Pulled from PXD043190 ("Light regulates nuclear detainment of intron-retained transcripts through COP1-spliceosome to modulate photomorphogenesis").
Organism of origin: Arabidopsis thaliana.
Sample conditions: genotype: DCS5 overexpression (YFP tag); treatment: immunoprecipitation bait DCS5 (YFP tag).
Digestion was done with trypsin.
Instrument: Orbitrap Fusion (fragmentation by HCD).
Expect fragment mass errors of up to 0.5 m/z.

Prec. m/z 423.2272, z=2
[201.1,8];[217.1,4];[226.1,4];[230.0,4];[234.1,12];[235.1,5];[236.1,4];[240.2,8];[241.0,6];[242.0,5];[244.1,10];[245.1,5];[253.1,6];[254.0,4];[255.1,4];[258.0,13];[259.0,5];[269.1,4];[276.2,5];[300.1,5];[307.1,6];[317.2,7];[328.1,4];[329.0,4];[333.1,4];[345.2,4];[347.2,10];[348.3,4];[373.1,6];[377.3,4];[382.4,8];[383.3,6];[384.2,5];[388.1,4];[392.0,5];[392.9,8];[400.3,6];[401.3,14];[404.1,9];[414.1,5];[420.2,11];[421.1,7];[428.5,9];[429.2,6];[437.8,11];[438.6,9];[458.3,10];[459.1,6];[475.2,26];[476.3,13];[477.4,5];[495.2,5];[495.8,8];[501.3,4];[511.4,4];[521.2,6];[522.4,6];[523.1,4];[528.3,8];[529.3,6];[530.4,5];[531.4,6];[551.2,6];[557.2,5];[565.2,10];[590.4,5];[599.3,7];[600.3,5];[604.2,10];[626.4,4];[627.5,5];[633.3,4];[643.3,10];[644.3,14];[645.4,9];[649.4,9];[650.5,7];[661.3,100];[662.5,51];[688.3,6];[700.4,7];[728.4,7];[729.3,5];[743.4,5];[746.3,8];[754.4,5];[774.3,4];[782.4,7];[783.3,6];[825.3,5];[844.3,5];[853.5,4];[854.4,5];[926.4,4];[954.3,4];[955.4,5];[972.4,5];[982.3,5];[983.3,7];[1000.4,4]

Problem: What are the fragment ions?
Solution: y7 (661.3), y7 iso1 (662.5), y5 (475.2), y7-NH3 (644.3), y7-H2O or a8 (643.3), y6 (604.2), y4 (404.1), y3 (317.2), y8 (774.3)

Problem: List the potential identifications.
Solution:
  AIGEASAAR: 99%

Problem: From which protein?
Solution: Exocyst complex component SEC15B (SEC15B, F4JHH5), residues 227 to 235; number of other genes with the same peptide: 2.

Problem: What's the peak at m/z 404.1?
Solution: m/z 404.1 is labelled y4, which refers to the last 4 residues (SAAR), charge 1+.